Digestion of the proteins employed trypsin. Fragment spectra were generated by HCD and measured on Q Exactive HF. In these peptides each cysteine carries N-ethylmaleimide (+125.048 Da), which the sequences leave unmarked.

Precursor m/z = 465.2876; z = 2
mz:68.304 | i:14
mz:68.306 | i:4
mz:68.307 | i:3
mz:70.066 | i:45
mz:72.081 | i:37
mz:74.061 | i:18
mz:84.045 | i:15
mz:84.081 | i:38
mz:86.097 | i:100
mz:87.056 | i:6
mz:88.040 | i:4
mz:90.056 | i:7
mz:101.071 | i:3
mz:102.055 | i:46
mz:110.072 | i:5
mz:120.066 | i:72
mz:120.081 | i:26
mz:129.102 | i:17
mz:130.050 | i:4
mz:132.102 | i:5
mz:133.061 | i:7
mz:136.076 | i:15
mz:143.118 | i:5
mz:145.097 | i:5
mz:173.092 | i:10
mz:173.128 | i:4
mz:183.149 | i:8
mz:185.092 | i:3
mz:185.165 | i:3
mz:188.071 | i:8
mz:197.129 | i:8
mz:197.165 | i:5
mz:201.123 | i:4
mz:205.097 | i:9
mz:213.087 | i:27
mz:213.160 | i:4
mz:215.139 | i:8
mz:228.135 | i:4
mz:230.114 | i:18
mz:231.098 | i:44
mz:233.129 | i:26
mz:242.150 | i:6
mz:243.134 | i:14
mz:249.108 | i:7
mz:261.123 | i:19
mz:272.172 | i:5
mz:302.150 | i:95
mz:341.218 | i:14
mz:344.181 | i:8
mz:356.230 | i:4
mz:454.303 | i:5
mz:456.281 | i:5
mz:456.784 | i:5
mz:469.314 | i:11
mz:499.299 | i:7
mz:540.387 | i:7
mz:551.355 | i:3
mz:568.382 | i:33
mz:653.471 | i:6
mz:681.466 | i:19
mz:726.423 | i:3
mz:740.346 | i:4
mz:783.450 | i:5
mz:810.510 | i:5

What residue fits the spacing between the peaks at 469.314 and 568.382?
The residue matching the gap of 99.068 is valine (V), residue mass 99.068.

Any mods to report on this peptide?
None to report.

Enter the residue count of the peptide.
It has 8 residues.

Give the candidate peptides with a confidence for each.
1. KVQLVIET - 0.98

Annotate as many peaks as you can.
y1: 120.066
y2: 249.108
b3: 356.230
b4: 469.314
b5: 568.382
b6: 681.466
b7: 810.510
y1-H2O: 102.055
y2-H2O: 231.098
y3-H2O: 344.181
b5-NH3: 551.355
a5: 540.387
a6: 653.471
precursor-H2O^2+: 456.281
LV-CO internal: 185.165
LV internal: 213.160
IE-CO internal: 215.139
VQ internal: 228.135
QL internal: 242.150
IE internal: 243.134
VQL internal: 341.218
QLVI internal: 454.303
Imm-V: 72.081
Imm-T: 74.061
Imm-E-H2O: 84.045
Imm-K-NH3: 84.081
Imm-L/I: 86.097
Imm-Q: 101.071
precursor-H2O^2+ iso1: 456.784

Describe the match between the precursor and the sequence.
The calculated value is m/z 465.2869, and the resulting error is +1.4 ppm.

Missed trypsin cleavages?
Missed cleavage count: 1; located after K1.